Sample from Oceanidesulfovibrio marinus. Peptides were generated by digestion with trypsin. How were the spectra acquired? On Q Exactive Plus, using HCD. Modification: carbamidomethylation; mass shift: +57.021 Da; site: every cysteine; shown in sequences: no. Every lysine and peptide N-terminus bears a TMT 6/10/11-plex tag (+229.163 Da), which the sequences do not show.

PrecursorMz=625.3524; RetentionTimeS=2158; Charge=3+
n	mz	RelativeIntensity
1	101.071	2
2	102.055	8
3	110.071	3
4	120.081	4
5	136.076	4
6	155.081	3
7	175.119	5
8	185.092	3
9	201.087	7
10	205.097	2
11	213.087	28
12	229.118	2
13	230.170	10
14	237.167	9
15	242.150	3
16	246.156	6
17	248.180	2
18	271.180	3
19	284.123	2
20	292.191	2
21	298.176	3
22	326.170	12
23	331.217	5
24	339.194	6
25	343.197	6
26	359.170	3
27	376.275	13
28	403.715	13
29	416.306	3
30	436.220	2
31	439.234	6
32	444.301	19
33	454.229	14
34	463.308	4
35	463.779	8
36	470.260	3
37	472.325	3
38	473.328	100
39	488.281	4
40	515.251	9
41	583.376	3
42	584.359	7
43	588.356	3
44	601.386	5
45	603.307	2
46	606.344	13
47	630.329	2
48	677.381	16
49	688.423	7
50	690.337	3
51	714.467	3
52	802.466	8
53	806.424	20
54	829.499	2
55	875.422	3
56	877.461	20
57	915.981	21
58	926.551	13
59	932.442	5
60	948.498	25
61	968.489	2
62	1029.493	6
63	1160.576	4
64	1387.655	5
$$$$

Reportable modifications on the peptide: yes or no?
Negative.

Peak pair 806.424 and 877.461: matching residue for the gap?
Observed difference: 71.037. Matching residue: alanine (A). Residue mass: 71.037.

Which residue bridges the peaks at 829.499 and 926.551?
A gap of 97.052 fits proline (P), residue mass 97.053.

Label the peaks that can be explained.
{"376.275": "y1 +K", "473.328": "y2 +P", "237.167": "y2^2+", "601.386": "y3 +Q", "714.467": "y4 +L", "829.499": "y5 +D", "926.551": "y6 +P", "463.779": "y6^2+", "606.344": "b4", "677.381": "b5 +A", "806.424": "b6 +E", "877.461": "b7 +A", "948.498": "b8 +A", "1160.576": "b10 +PD", "583.376": "y3-18", "584.359": "y3-17", "185.092": "int. PD-28", "201.087": "int. AE", "213.087": "int. PD", "229.118": "int. DL", "242.150": "int. LQ", "284.123": "int. APD", "326.170": "int. PDL", "454.229": "int. PDLQ", "101.071": "imm Q", "102.055": "imm E", "120.081": "imm F", "230.170": "intact tag"}

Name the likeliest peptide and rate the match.
FTGAAEAAPDLQPK
How sure: 0.99

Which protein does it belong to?
Malto-oligosyltrehalose trehalohydrolase (treZ, A0A6P1ZES5), residues 580 to 593.

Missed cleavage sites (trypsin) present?
There are none.